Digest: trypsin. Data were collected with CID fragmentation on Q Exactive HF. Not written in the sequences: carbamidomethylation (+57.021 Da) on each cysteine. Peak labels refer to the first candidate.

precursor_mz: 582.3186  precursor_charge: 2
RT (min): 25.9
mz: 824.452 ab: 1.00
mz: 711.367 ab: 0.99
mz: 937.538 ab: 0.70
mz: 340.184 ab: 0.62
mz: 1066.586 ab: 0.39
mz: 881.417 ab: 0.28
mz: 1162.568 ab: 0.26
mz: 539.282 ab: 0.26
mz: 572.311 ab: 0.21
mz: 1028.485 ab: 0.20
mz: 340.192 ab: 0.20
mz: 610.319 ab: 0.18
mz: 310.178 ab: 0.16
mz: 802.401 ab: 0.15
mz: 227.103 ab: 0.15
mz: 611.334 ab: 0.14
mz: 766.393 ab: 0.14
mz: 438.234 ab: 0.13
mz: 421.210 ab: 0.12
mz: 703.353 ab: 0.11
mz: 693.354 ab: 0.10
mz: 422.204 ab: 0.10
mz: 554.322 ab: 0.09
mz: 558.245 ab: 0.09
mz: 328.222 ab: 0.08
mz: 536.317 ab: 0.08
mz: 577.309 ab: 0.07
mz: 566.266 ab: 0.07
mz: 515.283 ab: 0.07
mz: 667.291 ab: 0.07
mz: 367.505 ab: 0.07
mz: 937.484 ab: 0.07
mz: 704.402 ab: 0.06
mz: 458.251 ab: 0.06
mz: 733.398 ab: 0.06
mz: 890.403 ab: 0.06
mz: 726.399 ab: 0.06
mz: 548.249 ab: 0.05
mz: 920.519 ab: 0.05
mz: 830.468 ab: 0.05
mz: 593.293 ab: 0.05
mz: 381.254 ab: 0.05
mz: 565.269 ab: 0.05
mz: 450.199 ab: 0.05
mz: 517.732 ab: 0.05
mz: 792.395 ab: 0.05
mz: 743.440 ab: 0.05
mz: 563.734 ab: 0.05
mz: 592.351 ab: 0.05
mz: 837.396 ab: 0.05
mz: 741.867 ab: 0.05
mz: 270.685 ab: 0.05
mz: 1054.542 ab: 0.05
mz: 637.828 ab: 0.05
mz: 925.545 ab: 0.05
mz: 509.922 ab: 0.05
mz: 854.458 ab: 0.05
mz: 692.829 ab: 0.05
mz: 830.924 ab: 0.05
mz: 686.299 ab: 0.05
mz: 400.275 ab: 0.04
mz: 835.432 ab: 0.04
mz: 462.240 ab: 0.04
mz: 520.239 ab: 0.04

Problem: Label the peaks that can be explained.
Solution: y2 +YK (310.178); y3 +Q (438.234); y4 +T (539.282); y5 +A (610.319); y6 +T (711.367); y7 +I (824.452); y8 +I (937.538); y9 +E (1066.586); b2 +PE (227.103); b3 +I (340.184); b5 +IT (554.322); b7 +AT (726.399); b8 +Q (854.458); y3-NH3 (421.210); y5-NH3 (593.293); y6-H2O (693.354); y8-NH3 (920.519); b5-H2O (536.317); int(IIT) (328.222)

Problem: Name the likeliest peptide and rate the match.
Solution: {"PEIITATQYK": "99%"}

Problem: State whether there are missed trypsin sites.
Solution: No missed cleavages.

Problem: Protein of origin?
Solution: Inactive tyrosine-protein kinase PEAK1 (Peak1, Q69Z38), residues 1568 to 1577.

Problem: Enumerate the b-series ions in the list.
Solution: b2, b3, b5, b7 and b8.